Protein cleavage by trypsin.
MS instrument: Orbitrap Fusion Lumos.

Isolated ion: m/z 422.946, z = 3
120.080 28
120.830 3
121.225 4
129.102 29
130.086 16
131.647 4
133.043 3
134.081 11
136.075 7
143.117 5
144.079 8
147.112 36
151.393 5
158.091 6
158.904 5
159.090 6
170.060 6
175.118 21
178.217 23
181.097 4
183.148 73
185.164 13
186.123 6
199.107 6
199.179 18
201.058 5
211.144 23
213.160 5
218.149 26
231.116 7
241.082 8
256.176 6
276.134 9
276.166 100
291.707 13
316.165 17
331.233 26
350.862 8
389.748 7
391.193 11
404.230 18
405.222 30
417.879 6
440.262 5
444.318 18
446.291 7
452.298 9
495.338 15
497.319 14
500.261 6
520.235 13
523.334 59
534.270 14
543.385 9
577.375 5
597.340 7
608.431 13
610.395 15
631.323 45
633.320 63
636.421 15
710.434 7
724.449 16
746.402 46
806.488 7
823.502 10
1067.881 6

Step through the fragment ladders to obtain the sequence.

The precursor ion (m/z 422.946, charge 3+) has a neutral mass of 1265.816 Da.

y series read C-terminus first; origin at water plus a proton (19.018):
y1 147.112: +128.094 = K
y2 218.149: +71.037 = A
y3 331.233: +113.084 = L/I
y4 444.318: +113.085 = L/I
y5 543.385: +99.067 = V
The gap from the last y ion to the whole peptide (MH+) is 723.44, which corresponds to an unresolved gap

From a start of one proton (1.007), the b ions read from the N-terminal end:
b 497.319: +496.312 = an unresolved gap
b 610.395: +113.076 = L/I
b 724.449: +114.054 = N
b 823.502: +99.053 = V

Putting the steps together: <gap 496.312>LNVLLAK. This is not a full sequence. Mass does not tell L from I, so L stands for either.

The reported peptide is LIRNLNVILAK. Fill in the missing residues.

The gap of 496.312 is LIRN, calculated 496.312.
Calculated mass 1265.818 Da; observed 1265.816 Da.

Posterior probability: 0.99
Peak identities: 147.112 -> y1, 129.102 -> y1-H2O, 218.149 -> y2, 331.233 -> y3, 199.179 -> a2, 444.318 -> y4, 130.086 -> y1-NH3, 724.449 -> b6, 610.395 -> b5, 497.319 -> b4, 823.502 -> b7, 543.385 -> y5, 806.488 -> b7-NH3, 577.375 -> y10^2